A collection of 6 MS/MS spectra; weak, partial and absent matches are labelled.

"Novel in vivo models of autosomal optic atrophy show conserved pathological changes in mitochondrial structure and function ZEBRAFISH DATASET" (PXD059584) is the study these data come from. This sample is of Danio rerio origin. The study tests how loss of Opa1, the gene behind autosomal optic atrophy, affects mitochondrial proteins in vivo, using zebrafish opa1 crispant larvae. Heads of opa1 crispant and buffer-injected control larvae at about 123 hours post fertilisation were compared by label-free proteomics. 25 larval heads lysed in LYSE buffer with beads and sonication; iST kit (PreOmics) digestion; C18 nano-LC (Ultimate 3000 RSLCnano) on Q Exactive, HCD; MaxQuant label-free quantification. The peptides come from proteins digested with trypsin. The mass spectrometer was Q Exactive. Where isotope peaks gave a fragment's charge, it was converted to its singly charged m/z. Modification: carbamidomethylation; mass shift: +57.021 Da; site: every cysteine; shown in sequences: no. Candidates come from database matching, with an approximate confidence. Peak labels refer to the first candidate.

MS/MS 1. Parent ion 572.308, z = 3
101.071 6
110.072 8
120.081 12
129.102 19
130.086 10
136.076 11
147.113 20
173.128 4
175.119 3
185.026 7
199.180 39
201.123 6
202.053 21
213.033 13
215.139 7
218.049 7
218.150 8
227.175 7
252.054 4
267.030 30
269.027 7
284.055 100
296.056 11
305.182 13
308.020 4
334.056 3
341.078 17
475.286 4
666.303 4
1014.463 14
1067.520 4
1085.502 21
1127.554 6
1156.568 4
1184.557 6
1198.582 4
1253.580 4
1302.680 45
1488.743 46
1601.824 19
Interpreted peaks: 147.113 (y1) | 218.150 (y2) | 305.182 (y3) | 475.286 (y5) | 1302.680 (y11) | 1488.743 (y13) | 1601.824 (y14) | 227.175 (b2) | 129.102 (y1-H2O) | 130.086 (y1-NH3) | 201.123 (y2-NH3) | 199.180 (a2) | 110.072 (imm. H) | 136.076 (imm. Y)
Proposed peptide: ILADIREHYEAVSAK
How sure: 0.50
Runners-up: IIADIREHYEAVSAK, 0.50

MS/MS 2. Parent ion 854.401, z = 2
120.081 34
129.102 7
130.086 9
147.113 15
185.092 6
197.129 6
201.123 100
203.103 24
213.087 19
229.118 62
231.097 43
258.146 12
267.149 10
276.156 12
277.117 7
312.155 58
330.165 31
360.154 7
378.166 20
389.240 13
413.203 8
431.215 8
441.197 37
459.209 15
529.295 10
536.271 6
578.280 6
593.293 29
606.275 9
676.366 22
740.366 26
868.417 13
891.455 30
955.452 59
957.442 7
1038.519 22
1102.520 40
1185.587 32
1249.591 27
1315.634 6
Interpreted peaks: 147.113 (y1) | 276.156 (y2) | 389.240 (y3) | 536.271 (y4) | 593.293 (y5) | 740.366 (y6) | 868.417 (y7) | 955.452 (y8) | 1102.520 (y9) | 1249.591 (y10) | 229.118 (b2) | 330.165 (b3) | 459.209 (b4) | 606.275 (b5) | 129.102 (y1-H2O) | 130.086 (y1-NH3) | 258.146 (y2-H2O) | 529.295 (y5-CH4SO) | 676.366 (y6-CH4SO) | 891.455 (y8-CH4SO) | 1038.519 (y9-CH4SO) | 1185.587 (y10-CH4SO) | 312.155 (b3-H2O) | 441.197 (b4-H2O) | 201.123 (a2) | 431.215 (a4) | 578.280 (a5) | 203.103 (internal-TE-CO) | 213.087 (internal-TE-H2O) | 231.097 (internal-TE) | 277.117 (internal-EF) | 360.154 (internal-TEF-H2O) | 378.166 (internal-TEF) | 120.081 (imm. F)
Proposed peptide: DLTEFFSQFGM[Oxidation]IEK
How sure: 0.99
Runners-up: none

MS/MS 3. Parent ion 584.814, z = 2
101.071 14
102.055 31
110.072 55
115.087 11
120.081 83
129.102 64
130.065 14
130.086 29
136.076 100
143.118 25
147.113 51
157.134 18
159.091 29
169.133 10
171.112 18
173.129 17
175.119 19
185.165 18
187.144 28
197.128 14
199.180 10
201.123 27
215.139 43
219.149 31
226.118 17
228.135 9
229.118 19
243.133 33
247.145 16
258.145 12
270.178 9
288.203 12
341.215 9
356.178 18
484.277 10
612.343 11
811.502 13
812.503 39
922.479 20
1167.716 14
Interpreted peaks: 147.113 (y1) | 922.479 (y8) | 247.145 (b2) | 129.102 (y1-H2O) | 130.086 (y1-NH3) | 258.145 (y2-H2O) | 219.149 (a2) | 102.055 (imm. E) | 120.081 (imm. F) | 136.076 (imm. Y)
Proposed peptide: VFAYLEAVEK
How sure: 0.60
Runners-up: none

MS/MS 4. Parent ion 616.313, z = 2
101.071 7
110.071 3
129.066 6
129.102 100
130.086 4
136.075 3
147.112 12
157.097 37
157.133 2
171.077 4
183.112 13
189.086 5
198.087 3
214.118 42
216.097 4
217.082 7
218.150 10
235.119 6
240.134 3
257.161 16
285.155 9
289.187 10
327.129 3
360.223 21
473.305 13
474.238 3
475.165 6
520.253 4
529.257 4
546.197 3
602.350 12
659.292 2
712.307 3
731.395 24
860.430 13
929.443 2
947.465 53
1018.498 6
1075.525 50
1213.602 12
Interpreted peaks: 147.112 (y1) | 218.150 (y2) | 289.187 (y3) | 360.223 (y4) | 473.305 (y5) | 602.350 (y6) | 731.395 (y7) | 860.430 (y8) | 947.465 (y9) | 474.238 (y9 2+) | 1018.498 (y10) | 1075.525 (y11) | 157.097 (b2) | 214.118 (b3) | 285.155 (b4) | 130.086 (y1-NH3) | 529.257 (y11-H2O 2+) | 129.102 (a2) | 257.161 (a4) | 101.071 (internal-GA-CO) | 129.066 (internal-GA) | 189.086 (internal-SE-CO) | 198.087 (internal-GAS-H2O) | 216.097 (internal-GAS) | 217.082 (internal-SE) | 475.165 (internal-SEEE)
Proposed peptide: GVGASEEEIAAAK
How sure: 0.99
Runners-up: none

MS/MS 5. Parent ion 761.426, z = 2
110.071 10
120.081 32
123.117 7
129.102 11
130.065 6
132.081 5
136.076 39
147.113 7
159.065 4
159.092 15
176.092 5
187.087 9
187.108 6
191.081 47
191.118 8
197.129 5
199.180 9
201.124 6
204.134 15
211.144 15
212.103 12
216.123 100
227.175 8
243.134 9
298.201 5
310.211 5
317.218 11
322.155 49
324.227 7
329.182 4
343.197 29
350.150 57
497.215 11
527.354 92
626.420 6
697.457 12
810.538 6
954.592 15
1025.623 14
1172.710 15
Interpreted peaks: 147.113 (y1) | 204.134 (y2) | 317.218 (y3) | 527.354 (y5) | 626.420 (y6) | 697.457 (y7) | 810.538 (y8) | 954.592 (y10) | 1025.623 (y11) | 1172.710 (y12) | 350.150 (b2) | 497.215 (b3) | 129.102 (y1-H2O) | 187.108 (y2-NH3) | 322.155 (a2) | 197.129 (internal-VP) | 199.180 (internal-LI-CO) | 201.124 (internal-SI) | 211.144 (internal-PL) | 227.175 (internal-LI) | 310.211 (internal-VPL) | 324.227 (internal-PLI) | 329.182 (internal-AGSI) | 120.081 (imm. F) | 136.076 (imm. Y) | 159.092 (imm. W)
Proposed peptide: YWFAGSIAVPLIGK
How sure: 0.99
Runners-up: none

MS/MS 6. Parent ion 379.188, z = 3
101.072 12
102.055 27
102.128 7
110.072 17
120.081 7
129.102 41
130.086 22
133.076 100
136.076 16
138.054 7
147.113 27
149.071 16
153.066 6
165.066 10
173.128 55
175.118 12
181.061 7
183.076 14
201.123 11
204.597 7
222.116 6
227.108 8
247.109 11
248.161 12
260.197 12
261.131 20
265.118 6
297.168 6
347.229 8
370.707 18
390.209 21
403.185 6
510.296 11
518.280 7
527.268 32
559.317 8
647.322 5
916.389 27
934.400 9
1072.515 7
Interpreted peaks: 147.113 (y1) | 260.197 (y2) | 518.280 (y4) | 647.322 (y5) | 129.102 (y1-H2O) | 130.086 (y1-NH3) | 102.055 (imm. E)
Proposed peptide: KGDSTEEELK
How sure: 0.90
Runners-up: none